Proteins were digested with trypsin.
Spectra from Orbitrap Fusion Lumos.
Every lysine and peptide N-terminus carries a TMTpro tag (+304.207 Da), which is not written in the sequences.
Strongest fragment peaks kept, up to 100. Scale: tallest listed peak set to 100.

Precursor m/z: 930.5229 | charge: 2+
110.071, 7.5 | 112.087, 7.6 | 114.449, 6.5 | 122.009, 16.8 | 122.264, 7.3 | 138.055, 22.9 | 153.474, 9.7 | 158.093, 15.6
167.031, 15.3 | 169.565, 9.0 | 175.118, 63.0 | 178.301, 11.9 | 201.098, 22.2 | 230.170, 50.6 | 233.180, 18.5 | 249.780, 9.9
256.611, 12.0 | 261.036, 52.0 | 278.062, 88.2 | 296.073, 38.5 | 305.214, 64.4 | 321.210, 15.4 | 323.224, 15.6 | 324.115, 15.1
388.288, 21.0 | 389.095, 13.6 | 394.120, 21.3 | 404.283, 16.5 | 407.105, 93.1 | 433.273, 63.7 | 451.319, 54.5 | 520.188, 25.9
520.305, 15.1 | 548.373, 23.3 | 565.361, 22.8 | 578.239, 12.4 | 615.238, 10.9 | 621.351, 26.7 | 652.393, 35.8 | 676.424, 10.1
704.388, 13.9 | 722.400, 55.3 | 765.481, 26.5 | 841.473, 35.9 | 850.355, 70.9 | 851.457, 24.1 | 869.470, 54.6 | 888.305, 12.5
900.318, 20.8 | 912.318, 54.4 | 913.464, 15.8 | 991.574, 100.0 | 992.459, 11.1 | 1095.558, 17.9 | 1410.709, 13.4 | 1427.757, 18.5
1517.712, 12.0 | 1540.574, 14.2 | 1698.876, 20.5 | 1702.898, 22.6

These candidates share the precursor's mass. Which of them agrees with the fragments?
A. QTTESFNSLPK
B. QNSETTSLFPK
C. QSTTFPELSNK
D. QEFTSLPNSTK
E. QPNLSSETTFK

Answer: C
The counts of b and y ions that match are 5 for A, 4 for B, 12 for C, 3 for D and 3 for E.

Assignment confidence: confident, 99%
What each peak is:
305.21	whole tag
433.27	b1
451.32	y1
520.31	b2
565.36	y2
621.35	b3
652.39	y3
704.39	b4-H2O
722.40	b4
765.48	y4
841.47	a5
851.46	b5-H2O
869.47	b5
991.57	y6
1095.56	b7
1427.76	y10